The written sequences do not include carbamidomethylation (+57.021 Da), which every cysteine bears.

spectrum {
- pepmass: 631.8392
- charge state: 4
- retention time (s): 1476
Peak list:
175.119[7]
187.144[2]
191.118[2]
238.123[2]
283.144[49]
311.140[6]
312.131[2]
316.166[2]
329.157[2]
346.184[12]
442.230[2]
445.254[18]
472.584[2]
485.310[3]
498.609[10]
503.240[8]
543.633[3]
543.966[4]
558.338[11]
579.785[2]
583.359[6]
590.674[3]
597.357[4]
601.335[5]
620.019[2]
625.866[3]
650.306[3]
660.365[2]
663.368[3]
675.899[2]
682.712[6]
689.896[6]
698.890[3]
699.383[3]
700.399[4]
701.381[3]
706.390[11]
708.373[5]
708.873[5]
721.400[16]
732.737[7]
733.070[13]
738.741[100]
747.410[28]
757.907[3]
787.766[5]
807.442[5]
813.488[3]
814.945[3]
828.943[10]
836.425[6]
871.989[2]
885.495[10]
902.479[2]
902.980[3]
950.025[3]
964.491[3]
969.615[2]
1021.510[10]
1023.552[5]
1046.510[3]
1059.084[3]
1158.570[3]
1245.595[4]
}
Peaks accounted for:
ion	m/z
y(1)	175.119
y(3)	346.184
y(4)	445.254
y(5)	558.338
y(6)	721.400
y(7)	836.425
y(8)	964.491
y(9)	1021.510
y(10)	1158.570
y(10)^2+	579.785
y(11)	1245.595
y(13)^2+	757.907
y(14)^2+	807.442
y(15)^2+	885.495
y(15)^3+	590.674
y(16)^2+	950.025
y(17)^2+	1023.552
y(17)^3+	682.712
y(18)^2+	1059.084
y(18)^3+	706.390
y(19)^3+	738.741
y(20)^3+	787.766
b(2)	311.140
b(15)^2+	902.479
y(3)-17	329.157
a(2)	283.144
FPA internal	316.166
PAFEK[+28.0313] internal	601.335
b(15)^2+ 13C	902.980
Peptide call: YFPAFEK[+28.0313]VLK[+28.0313]SHGQDYLVGNR (prob. 90%)
Monoisotopic mass: 2523.3274 Da; Mass error: +0.1 ppm; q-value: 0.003; Protein match: Glutathione S-transferase A3 (Gsta3, P30115); Protein positions: 132-152; Taxon: Mus musculus; Order taken from the database: L9-K10, G19-N20

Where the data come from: The sample analysed here came from Mus musculus. Sample conditions: strain: C57BL/6; material: liver; health: healthy adult male; extract: tryptic and Lys-C peptides; mix: light and heavy dimethyl-labelled liver digest 1:1. Proteolysis: trypsin. Spectrometer: Q Exactive.